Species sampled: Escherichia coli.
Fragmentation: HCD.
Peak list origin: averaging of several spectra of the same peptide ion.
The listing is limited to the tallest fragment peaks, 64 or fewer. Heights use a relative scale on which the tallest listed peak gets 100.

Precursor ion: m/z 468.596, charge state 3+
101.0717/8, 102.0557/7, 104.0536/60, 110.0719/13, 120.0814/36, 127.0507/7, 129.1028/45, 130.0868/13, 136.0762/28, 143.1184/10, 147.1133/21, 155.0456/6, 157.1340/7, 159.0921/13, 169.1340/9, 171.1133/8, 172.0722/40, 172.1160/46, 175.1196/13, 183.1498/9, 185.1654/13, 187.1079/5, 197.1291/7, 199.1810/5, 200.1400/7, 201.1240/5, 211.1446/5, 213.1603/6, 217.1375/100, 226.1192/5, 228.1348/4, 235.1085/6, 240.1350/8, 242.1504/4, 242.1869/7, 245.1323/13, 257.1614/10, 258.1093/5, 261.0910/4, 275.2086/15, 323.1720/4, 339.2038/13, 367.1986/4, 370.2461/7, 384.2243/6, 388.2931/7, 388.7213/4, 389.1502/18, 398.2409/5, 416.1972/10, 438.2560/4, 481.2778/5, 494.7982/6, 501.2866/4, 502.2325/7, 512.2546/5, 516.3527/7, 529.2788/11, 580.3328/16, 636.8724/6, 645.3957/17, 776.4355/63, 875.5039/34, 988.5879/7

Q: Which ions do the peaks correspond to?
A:
  101.0717 Q immonium
  102.0557 E immonium
  104.0536 M immonium
  129.1028 y1-H2O
  130.0868 y1-NH3
  143.1184 internal IG-CO
  147.1133 y1
  171.1133 internal IG
  172.0722 internal GN
  185.1654 internal LV-CO
  200.1400 internal NL-CO
  213.1603 internal LV
  217.1375 a2
  228.1348 internal NL
  242.1504 internal QL
  242.1869 internal LK
  245.1323 b2
  258.1093 internal EQ
  261.0910 internal ME
  275.2086 y2
  370.2461 internal QLK
  384.2243 internal GNLV
  388.2931 y3
  388.7213 y6++
  389.1502 internal MEQ
  398.2409 internal IGNL
  416.1972 b4
  438.2560 y7++
  494.7982 y8++
  501.2866 a5
  502.2325 internal MEQL
  512.2546 b5-NH3
  516.3527 y4
  529.2788 b5
  580.3328 y10++
  636.8724 y11++
  645.3957 y5
  776.4355 y6
  875.5039 y7
  988.5879 y8

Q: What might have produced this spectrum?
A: MIGNLVMEQLKK, 99%

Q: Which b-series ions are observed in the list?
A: b2, b4 and b5.